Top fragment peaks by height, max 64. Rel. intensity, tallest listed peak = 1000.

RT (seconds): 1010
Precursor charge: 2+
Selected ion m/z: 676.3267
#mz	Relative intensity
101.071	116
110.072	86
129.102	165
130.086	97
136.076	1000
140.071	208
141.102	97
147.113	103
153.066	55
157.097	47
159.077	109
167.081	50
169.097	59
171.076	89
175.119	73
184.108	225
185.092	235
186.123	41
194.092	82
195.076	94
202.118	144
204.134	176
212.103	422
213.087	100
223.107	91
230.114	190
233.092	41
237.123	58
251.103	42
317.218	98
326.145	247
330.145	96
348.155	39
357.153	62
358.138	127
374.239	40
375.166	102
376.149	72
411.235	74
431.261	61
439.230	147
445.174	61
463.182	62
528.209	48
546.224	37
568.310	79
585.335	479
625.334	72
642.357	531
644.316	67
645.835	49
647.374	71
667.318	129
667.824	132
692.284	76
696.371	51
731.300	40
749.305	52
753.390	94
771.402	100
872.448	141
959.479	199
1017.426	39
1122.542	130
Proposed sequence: QTYSTE(cam)PNNLK
Match probability: 35%
Not ruled out: QTYSTEPNNLK(cam) 25%
Too few site-determining ions to place the modification firmly.
Measured neutral mass: 1350.639 Da
Peaks accounted for under the best match:
101.071 a1
129.102 y1-H2O
130.086 y1-NH3
136.076 immonium Y
147.113 y1
202.118 a2
212.103 b2-H2O
213.087 b2-NH3
223.107 int(YS-CO)
230.114 b2
233.092 int(YS-H2O)
251.103 int(YS)
326.145 int(PNN)
374.239 y3
375.166 b3-H2O
376.149 b3-NH3
439.230 int(PNNL)
463.182 b4-NH3
568.310 y5-NH3
585.335 y5
667.318 p-H2O++
667.824 p-H2O++ iso1
749.305 b6-H2O
753.390 y6-H2O
771.402 y6
872.448 y7
959.479 y8
1122.542 y9

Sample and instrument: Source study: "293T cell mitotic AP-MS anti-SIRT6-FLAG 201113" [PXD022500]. Derived from Homo sapiens. Digestion: trypsin. Instrument: Q Exactive HF; fragmentation: HCD.